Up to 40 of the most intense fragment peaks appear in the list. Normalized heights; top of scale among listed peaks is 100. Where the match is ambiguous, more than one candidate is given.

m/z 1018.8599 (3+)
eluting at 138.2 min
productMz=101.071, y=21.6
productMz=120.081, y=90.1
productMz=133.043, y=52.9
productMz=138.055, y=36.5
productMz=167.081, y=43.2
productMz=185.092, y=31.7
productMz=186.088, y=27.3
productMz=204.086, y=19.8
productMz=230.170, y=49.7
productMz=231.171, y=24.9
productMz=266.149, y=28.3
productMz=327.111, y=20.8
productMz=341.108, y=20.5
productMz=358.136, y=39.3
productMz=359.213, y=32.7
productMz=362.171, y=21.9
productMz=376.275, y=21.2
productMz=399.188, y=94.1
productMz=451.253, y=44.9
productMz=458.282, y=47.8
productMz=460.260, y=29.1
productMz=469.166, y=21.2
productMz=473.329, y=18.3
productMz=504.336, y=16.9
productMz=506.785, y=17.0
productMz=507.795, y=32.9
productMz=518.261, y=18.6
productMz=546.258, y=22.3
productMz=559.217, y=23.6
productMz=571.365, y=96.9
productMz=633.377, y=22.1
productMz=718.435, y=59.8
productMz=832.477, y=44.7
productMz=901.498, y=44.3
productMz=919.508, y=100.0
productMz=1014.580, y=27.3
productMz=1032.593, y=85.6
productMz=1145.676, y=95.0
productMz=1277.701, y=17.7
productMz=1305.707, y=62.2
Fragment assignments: 231.171 (y(2)) | 359.213 (b(1)) | 458.282 (b(2)) | 571.365 (b(3)) | 718.435 (b(4)) | 832.477 (b(5)) | 919.508 (b(6)) | 1032.593 (b(7)) | 1145.676 (b(8)) | 1305.707 (b(9)) | 901.498 (b(6)-18) | 1014.580 (b(7)-18) | 167.081 (int PS-18) | 185.092 (int PS) | 186.088 (int GQ) | 358.136 (int DGGQ) | 362.171 (int VDF) | 399.188 (int PSVD) | 546.258 (int PSVDF) | 101.071 (imm(Q)) | 120.081 (imm(F)) | 133.043 (imm(C(cam))) | 230.170 (tag ion)
Proposed peptides: {"(tmt)-EVIFNSLLC(cam)PSVDFVFLGAEDGGQVL": "fairly high, 90%"}
PTMs: a TMT 6/10/11-plex tag on the N-terminus and carbamidomethylation on C9
Mass error: -1.4 ppm
From protein: Alpha-2-macroglobulin (A2M, Q7SIH1)
Protein positions: 914-939
Observed mass: 3053.558 Da
Peptide ends: one end was not made by the enzyme
Order not fixed by the main ion series: P10-Q24, V25-L26

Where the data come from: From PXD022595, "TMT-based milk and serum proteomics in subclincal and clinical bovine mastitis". Organism of origin: Bos taurus. Conditions of this sample: material: serum. Protein cleavage by trypsin. Data acquired on Q Exactive.